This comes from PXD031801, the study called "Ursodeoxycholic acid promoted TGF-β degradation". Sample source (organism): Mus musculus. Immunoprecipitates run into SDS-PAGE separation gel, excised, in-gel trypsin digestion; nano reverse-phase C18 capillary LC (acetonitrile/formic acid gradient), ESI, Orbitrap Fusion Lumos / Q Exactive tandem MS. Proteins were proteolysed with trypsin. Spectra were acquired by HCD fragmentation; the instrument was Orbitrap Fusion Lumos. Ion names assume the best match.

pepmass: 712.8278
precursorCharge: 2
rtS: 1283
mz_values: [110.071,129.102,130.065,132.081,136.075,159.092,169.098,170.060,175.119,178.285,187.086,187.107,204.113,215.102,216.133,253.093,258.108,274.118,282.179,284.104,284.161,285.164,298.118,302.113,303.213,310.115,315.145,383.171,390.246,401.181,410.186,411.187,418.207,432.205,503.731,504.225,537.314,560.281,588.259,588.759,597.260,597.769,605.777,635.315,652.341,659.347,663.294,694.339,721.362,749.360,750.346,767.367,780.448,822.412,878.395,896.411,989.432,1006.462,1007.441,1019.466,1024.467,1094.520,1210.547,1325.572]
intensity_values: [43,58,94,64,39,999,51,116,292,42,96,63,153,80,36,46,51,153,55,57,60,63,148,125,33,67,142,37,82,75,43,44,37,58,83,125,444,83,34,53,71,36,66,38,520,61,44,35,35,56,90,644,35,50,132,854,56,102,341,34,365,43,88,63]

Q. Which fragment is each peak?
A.
175.119  y1 +R
303.213  y2 +K
390.246  y3 +S
537.314  y4 +F
652.341  y5 +D
767.367  y6 +N[Deamidated]
896.411  y7 +E
1024.467  y8 +Q
1210.547  y9 +W
605.777  y9++
1325.572  y10 +D
663.294  y10++
215.102  b2 +VD
401.181  b3 +W
635.315  y5-NH3
749.360  y6-H2O
750.346  y6-NH3
878.395  y7-H2O
1006.462  y8-H2O
1007.441  y8-NH3
503.731  y8-H2O++
504.225  y8-NH3++
597.260  y9-NH3++
383.171  b3-H2O
187.107  a2
216.133  internal SK
258.108  internal QE
274.118  internal DW-CO
302.113  internal DW
315.145  internal WQ
159.092  imm(W)

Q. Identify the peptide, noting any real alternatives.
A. VDWQEN[Deamidated]DFSKR
ID confidence: almost certain
Also possible: none in contention

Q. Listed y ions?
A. y1, y2, y3, y4, y5, y6, y7, y8, y9 and y10.

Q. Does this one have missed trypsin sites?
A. 1, namely after K10.

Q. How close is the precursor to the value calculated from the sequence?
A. Using the theoretical m/z of 712.8257, one obtains an error of +3.0 ppm.